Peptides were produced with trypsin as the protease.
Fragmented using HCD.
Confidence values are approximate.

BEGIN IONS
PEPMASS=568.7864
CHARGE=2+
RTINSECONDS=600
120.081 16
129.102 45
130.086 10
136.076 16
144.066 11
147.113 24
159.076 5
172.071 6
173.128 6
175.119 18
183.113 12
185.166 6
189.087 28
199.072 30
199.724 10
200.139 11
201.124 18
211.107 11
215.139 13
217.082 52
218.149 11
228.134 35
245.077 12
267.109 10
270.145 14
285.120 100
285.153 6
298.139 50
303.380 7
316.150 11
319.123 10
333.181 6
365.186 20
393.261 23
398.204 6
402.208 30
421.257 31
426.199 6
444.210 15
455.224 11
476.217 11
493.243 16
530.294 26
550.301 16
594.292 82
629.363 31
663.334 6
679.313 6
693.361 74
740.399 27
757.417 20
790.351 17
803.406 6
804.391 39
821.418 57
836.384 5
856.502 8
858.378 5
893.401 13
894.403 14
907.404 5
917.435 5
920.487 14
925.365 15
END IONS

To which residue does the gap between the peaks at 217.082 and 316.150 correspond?
The residue matching the gap of 99.068 is valine (V), residue mass 99.068.

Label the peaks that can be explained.
147.113,y1 +K
218.149,y2 +A
365.186,y3 +M[+15.9949]
493.243,y4 +Q
594.292,y5 +T
693.361,y6 +V
821.418,y7 +Q
920.487,y8 +V
217.082,b2 +DT
316.150,b3 +V
444.210,b4 +Q
129.102,y1-18
130.086,y1-17
200.139,y2-18
201.124,y2-17
476.217,y4-17
530.294,y5-64
629.363,y6-64
757.417,y7-64
803.406,y7-18
804.391,y7-17
402.208,y7-18^2
199.072,b2-18
298.139,b3-18
426.199,b4-18
189.087,a2
228.134,int. VQ

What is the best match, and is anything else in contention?
DTVQVTQM[+15.9949]AK
Assignment confidence: near certain

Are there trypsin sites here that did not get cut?
It has none.

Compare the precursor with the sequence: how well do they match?
The computed m/z is 568.7844; the error is therefore +3.4 ppm.

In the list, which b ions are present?
b2, b3 and b4.